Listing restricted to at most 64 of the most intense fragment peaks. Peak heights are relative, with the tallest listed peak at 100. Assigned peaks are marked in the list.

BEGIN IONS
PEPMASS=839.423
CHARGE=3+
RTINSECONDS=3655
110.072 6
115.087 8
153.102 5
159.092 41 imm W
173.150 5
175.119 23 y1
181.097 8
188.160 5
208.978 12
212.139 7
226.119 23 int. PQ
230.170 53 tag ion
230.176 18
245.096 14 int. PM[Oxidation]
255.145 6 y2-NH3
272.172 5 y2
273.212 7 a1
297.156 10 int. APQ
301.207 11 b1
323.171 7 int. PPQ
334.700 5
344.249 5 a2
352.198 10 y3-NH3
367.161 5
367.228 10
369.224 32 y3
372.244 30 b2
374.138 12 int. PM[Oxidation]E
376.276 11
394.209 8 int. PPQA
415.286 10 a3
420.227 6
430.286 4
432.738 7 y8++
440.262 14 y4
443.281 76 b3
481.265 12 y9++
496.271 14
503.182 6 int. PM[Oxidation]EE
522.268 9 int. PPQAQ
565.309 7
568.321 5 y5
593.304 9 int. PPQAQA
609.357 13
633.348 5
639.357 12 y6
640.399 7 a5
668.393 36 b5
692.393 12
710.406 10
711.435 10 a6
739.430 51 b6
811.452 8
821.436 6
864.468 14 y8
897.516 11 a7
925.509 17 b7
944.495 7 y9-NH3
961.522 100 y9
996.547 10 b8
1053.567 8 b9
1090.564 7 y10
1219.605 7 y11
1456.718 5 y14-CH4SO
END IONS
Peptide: [TMT6plex]-AAAPQAWAGPM[Oxidation]EEPPQAQAPPR
Est. probability: 0.99
Mods: a TMT 6/10/11-plex tag on the N-terminus and oxidation on M11; Formula: C108[13C]4H171N30[15N]O33S; Calculated mass: 2515.2481 Da; Share of listed intensity explained: 80%; Bond coverage: 18 of 21; Species: Homo sapiens

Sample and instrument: The sample under study is from Homo sapiens. Experimental condition: run type: fraction series; material: cells; fraction: 3. Proteins were proteolysed with trypsin. These are HCD spectra acquired on Q Exactive HF.